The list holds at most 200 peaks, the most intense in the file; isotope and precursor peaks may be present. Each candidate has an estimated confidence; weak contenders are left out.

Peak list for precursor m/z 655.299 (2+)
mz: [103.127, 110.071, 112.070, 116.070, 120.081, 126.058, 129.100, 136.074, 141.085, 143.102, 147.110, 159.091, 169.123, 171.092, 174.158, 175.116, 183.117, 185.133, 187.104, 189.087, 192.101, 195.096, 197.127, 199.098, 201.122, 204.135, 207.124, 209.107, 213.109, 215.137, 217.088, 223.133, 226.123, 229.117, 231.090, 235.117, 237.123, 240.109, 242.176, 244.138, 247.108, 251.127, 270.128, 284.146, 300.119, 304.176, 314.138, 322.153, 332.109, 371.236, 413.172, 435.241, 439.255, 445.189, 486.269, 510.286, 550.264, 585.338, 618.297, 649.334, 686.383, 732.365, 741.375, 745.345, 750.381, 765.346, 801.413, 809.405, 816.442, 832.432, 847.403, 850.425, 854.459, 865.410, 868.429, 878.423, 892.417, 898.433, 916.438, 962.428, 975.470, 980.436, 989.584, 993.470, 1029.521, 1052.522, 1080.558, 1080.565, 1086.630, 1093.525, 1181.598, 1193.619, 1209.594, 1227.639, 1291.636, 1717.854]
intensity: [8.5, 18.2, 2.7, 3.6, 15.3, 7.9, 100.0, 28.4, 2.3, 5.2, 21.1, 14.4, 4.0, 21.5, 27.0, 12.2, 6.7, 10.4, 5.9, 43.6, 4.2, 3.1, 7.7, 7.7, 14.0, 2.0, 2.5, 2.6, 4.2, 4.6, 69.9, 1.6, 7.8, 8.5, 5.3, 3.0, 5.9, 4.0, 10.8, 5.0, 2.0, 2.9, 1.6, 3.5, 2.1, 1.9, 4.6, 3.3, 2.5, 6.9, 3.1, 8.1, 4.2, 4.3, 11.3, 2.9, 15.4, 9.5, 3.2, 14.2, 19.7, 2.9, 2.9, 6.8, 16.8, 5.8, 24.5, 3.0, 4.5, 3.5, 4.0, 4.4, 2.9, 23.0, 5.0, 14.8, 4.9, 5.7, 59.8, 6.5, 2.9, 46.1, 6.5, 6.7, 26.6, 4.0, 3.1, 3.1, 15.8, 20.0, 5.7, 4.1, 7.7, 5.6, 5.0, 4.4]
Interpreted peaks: 175.116: y1; 189.087: a2; 322.153: y2; 332.109: int. DDT; 435.241: y3; 445.189: b4; 486.269: y4-CH4SO; 550.264: y4; 585.338: y5-CH4SO; 649.334: y5; 686.383: y6-CH4SO; 732.365: y6-H2O; 750.381: y6; 801.413: y7-CH4SO; 847.403: y7-H2O; 865.410: y7; 916.438: y8-CH4SO; 962.428: y8-H2O; 980.436: y8; 1029.521: y9-CH4SO; 1093.525: y9
Sequence: SEIDDTVDIM[+15.9949]R
ID confidence: 99%
Lower-ranked matches: none in contention
PTMs: oxidation on M10
Elemental formula: C52H88N14O23S
Theoretical neutral mass: 1308.5867 Da
Share of listed intensity explained: 36%
Bond coverage: 9 of 10
Order not fixed by the main ion series: S1-E2
Probably mixed in: YTNKEELPPHVPVEIAK (3+), giving 765.346: b6; 878.423: b7; 989.584: y9; 1086.630: y10; 1209.594: b10

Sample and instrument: Protease: trypsin.